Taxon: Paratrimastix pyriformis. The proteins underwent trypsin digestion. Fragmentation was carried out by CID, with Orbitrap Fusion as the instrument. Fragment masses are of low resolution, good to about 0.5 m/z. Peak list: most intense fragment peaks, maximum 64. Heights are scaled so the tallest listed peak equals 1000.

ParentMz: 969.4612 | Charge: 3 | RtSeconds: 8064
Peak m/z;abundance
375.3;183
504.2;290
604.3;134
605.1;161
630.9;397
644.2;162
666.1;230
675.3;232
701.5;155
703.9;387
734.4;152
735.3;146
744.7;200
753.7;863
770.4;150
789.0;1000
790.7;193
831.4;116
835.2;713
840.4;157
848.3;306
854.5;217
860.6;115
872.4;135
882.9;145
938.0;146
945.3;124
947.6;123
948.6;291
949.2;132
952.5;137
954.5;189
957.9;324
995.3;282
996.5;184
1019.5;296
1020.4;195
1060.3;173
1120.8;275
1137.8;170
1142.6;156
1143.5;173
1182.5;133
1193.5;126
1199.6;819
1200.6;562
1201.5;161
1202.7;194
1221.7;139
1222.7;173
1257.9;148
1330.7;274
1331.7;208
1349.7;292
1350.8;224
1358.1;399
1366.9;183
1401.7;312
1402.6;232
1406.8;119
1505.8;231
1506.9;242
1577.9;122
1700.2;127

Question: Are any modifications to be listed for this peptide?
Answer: Yes, this peptide carries a TMT 6/10/11-plex tag on the N-terminus and oxidation on M16.

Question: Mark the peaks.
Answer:
| m/z | ion |
|---|---|
| 375.3 | y3 +SIR |
| 504.2 | y4 +E |
| 734.4 | y6 +TE |
| 848.3 | y7 +N |
| 995.3 | y8 +F |
| 1142.6 | y9 +M[Oxidation] |
| 1199.6 | y10 +G |
| 1330.7 | y11 +M |
| 666.1 | y11++ |
| 1401.7 | y12 +A |
| 701.5 | y12++ |
| 644.2 | b3 +[TMT6plex]-WEV |
| 872.4 | b5 +NN |
| 1019.5 | b6 +F |
| 1120.8 | b7 +T |
| 1221.7 | b8 +T |
| 1349.7 | b10 +GA |
| 1406.8 | b11 +G |
| 703.9 | b11++ |
| 1505.8 | b12 +V |
| 753.7 | b12++ |
| 789.0 | b13++ +A |
| 882.9 | b15++ +MG |
| 1137.8 | b19++ |
| 1366.9 | b23++ |
| 831.4 | y7-NH3 |
| 1182.5 | y10-NH3 |
| 947.6 | b16-H2O++ |
| 854.5 | b14++ or b5-H2O |
| 996.5 | y8 13C |
| 1020.4 | b6 13C |
| 1200.6 | y10 13C |
| 1350.8 | b10 13C |
| 1402.6 | y12 13C |
| 1506.9 | b12 13C |

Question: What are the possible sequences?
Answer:
- [TMT6plex]-WEVNNFTTGAGVAMGM[Oxidation]FNTEESIR	0.99